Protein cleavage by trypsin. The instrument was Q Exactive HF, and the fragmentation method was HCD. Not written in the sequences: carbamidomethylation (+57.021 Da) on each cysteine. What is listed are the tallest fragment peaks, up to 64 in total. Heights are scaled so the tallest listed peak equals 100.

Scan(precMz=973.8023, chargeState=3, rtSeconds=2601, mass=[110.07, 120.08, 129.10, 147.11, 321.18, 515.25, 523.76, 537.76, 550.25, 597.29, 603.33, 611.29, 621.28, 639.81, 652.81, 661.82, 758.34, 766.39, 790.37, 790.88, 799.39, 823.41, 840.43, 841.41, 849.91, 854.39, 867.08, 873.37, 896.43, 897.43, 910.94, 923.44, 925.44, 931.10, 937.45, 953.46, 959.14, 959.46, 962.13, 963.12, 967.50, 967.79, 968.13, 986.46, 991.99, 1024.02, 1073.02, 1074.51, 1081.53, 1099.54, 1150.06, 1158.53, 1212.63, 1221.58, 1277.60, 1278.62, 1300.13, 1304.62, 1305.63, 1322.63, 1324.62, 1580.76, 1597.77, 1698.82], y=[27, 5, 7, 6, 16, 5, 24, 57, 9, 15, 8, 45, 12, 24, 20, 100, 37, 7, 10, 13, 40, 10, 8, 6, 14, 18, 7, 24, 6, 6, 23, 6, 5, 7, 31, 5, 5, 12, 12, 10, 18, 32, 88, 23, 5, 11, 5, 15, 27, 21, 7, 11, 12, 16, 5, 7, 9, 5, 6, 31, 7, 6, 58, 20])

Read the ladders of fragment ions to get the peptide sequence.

For precursor m/z 973.8023 and charge 3+: neutral mass 2918.385 Da.

Stepping through the y ions from the C-terminus, beginning from water plus a proton (19.018):
y1 147.11: +128.09 = K
y3 321.18: +174.07 = tentatively S + S
y5 550.25: +229.07 = tentatively D + N, order unknown
y6 621.28: +71.03 = A
y7 758.34: +137.06 = H
y8 873.37: +115.03 = D
y9 986.46: +113.09 = L/I
y10 1099.54: +113.08 = L/I
y11 1212.63: +113.09 = L/I
y? 1597.77: +385.14 = residues not identified by this step
y? 1698.82: +101.05 = T
The gap from the last y ion to the whole peptide (MH+) is 1220.57, which corresponds to residues not identified by this step

Here is the b series, read from the N-terminus and starting from a proton (1.007):
b? 603.33: +602.32 = residues not identified by this step
b? 766.39: +163.06 = Y
b? 823.41: +57.02 = G
b? 937.45: +114.04 = N
b? 1074.51: +137.06 = H
b? 1221.58: +147.07 = F
b? 1322.63: +101.05 = T

Partial sequence: <602.32>YGNHFT<385.14>LLLDHA<229.07><174.07>K. L is written for L/I.

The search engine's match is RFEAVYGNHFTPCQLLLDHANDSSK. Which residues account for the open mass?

Gap 602.32 -> RFEAV (602.318)
Gap 385.14 -> PC(cam)Q (385.142)
Gap 229.07 -> ND (229.070)
Gap 174.07 -> SS (174.064)
The peptide's calculated mass is 2918.377 Da.

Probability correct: 99%
Assignments:
m/z 110.07: Imm-H
m/z 120.08: Imm-F
m/z 129.10: y(1)-H2O
m/z 147.11: y(1)
m/z 321.18: y(3)
m/z 537.76: b(9)++
m/z 550.25: y(5)
m/z 603.33: b(5)
m/z 611.29: b(10)++
m/z 621.28: y(6)
m/z 652.81: b(11)-H2O++
m/z 661.82: b(11)++
m/z 758.34: y(7)
m/z 766.39: b(6)
m/z 790.37: b(13)++
m/z 790.88: y(14)-NH3++
m/z 799.39: y(14)++
m/z 823.41: b(7)
m/z 849.91: y(15)++
m/z 854.39: b(14)++
m/z 873.37: y(8)
m/z 910.94: b(15)++
m/z 923.44: y(16)++
m/z 937.45: b(8)
m/z 967.79: precursor-H2O+++
m/z 968.13: precursor-NH3+++
m/z 986.46: y(9)
m/z 1024.02: b(17)++
m/z 1073.02: b(18)-NH3++
m/z 1074.51: b(9)
m/z 1081.53: b(18)++
m/z 1099.54: y(10)
m/z 1150.06: b(19)++
m/z 1212.63: y(11)
m/z 1221.58: b(10)
m/z 1304.62: b(11)-H2O
m/z 1305.63: b(11)-H2O 13C
m/z 1322.63: b(11)
m/z 1597.77: y(14)
m/z 1698.82: y(15)